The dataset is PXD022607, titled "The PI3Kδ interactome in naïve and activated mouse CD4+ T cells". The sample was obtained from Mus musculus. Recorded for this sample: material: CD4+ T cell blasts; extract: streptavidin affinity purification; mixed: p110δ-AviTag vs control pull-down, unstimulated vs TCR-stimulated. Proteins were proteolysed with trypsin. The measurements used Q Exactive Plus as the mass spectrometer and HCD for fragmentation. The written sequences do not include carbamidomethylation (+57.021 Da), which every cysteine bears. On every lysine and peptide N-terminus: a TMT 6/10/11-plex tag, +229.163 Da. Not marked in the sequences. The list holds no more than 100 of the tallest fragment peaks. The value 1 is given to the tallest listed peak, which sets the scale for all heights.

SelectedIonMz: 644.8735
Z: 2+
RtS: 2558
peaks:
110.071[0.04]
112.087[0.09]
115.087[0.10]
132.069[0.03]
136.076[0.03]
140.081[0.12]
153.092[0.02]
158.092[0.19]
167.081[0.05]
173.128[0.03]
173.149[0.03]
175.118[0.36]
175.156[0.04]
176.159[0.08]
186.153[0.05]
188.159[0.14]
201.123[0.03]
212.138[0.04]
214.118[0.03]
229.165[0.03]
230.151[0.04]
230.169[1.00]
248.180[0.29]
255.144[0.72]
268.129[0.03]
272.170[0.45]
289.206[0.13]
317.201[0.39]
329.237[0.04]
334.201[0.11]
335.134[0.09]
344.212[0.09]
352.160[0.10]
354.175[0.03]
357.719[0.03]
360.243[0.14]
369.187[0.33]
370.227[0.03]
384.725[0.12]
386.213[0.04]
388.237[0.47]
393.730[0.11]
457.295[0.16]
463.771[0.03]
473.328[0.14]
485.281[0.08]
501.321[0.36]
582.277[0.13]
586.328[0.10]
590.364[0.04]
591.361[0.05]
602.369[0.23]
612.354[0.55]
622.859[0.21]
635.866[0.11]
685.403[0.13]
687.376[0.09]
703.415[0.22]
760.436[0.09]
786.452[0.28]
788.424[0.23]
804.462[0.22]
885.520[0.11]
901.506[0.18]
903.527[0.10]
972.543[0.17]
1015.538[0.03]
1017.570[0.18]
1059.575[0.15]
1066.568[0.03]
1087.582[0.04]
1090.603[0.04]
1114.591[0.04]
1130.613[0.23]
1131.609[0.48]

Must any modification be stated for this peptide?
No modifications to list.

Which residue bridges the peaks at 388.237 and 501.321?
Observed 113.084, residue mass 113.084, matched to leucine or isoleucine (L/I).

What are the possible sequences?
* SAITTTVNPR - 99%

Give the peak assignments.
{"immonium R-NH3": 112.087, "y1-NH3": 158.092, "internal TV-CO": 173.128, "y1": 175.118, "internal TV": 201.123, "internal VN": 214.118, "intact tag": 230.169, "y2-NH3": 255.144, "y2": 272.170, "a1": 289.206, "b1": 317.201, "a2": 360.243, "y3-NH3": 369.187, "b2-H2O": 370.227, "y3": 386.213, "b2": 388.237, "a3": 473.328, "y4": 485.281, "b3": 501.321, "y5": 586.328, "b4": 602.369, "precursor-H2O++": 635.866, "b5-H2O": 685.403, "y6": 687.376, "b5": 703.415, "b6-H2O": 786.452, "y7": 788.424, "b6": 804.462, "b7-H2O": 885.520, "y8": 901.506, "b7": 903.527, "y9": 972.543, "b8": 1017.570}

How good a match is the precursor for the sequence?
The m/z should be 644.8748 in theory, so the error is -1.9 ppm.

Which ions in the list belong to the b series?
b1, b2, b3, b4, b5, b6, b7 and b8.